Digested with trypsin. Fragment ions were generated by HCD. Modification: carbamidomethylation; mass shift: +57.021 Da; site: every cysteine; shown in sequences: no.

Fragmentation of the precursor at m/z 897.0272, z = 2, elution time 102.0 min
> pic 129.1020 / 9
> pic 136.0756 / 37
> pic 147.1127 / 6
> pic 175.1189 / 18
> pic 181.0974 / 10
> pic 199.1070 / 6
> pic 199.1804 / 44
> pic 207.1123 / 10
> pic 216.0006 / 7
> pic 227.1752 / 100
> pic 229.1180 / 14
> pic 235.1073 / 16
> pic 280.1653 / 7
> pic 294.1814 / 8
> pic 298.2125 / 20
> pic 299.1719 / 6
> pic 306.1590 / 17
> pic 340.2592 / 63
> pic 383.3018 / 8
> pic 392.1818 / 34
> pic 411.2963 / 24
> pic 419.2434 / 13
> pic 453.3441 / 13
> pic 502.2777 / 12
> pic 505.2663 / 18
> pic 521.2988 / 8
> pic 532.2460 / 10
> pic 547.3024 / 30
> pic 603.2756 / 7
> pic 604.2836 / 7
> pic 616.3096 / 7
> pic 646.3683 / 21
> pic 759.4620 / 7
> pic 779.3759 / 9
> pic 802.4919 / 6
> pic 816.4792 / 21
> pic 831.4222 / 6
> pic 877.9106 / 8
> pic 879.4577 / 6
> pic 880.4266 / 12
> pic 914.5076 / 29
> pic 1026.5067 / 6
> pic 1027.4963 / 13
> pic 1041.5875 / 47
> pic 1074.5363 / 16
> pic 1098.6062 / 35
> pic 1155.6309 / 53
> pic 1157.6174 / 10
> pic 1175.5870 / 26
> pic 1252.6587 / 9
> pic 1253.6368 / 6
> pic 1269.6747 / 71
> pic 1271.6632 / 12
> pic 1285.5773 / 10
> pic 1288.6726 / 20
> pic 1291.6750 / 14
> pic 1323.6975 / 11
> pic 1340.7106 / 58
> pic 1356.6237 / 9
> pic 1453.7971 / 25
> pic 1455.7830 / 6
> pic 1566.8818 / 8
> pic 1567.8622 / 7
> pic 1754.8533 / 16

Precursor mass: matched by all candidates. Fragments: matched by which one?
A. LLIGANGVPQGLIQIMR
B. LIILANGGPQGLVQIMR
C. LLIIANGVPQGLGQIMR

It is B, LIILANGGPQGLVQIMR. Matched b and y ion counts: 8 for A, 18 for B and 13 for C.

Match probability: 99%
Peak annotations:
y1 +R 175.12
y2 +M 306.16
y3 +I 419.24
y4 +Q 547.30
y5 +V 646.37
y6 +L 759.46
y7 +G 816.48
y9 +PQ 1041.59
y9^2 521.30
y10 +G 1098.61
y11 +G 1155.63
y12 +N 1269.67
y13 +A 1340.71
y14 +L 1453.80
y15 +I 1566.88
b2 +LI 227.18
b3 +I 340.26
b4 +L 453.34
a2 199.18
ILA internal 298.21
LAN internal 299.17
IILA internal 411.30